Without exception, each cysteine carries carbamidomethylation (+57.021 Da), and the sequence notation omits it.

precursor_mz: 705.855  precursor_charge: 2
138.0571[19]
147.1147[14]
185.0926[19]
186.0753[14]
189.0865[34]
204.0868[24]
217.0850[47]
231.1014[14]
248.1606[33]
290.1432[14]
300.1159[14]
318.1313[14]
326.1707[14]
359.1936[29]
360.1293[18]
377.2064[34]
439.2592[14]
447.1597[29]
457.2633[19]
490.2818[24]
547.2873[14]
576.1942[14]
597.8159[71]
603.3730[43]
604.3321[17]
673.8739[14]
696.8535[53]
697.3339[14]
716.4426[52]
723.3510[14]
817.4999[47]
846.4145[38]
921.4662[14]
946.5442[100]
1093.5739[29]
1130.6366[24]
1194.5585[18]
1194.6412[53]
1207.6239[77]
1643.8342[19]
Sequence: SETM(ox)ETIIIETK
Estimated probability: 99%
PTMs: oxidation on M4; Monoisotopic mass: 1409.6960 Da; Intensity explained: 69%; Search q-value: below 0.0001; Measured neutral mass: 1409.695 Da; Stretches of unproven order: S1-E2
Peak annotations: 147.1147 = y1+, 248.1606 = y2+, 377.2064 = y3+, 490.2818 = y4+, 603.3730 = y5+, 716.4426 = y6+, 817.4999 = y7+, 946.5442 = y8+, 1093.5739 = y9+, 547.2873 = y9++, 1194.6412 = y10+, 597.8159 = y10++, 217.0850 = b2+, 318.1313 = b3+, 359.1936 = y3-H2O+, 1130.6366 = y10-CH4SO+, 300.1159 = b3-H2O+, 447.1597 = b4-H2O+, 576.1942 = b5-H2O+, 189.0865 = a2+, 696.8535 = precursor-H2O++, 697.3339 = precursor-NH3++, 457.2633 = internal ETII

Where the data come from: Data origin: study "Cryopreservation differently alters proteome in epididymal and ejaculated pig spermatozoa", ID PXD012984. The sample was taken from Sus scrofa domesticus. The study compares the proteome of fresh and frozen-thawed boar spermatozoa taken from the cauda epididymis and from the ejaculate of the same boars, which differ in how well they survive freezing. Four sperm sources (fresh and frozen-thawed, epididymal and ejaculated) were quantified by SWATH with three technical replicates each. Experimental condition: material: spermatozoa. Digestion was done with trypsin. Data were collected on TripleTOF 5600.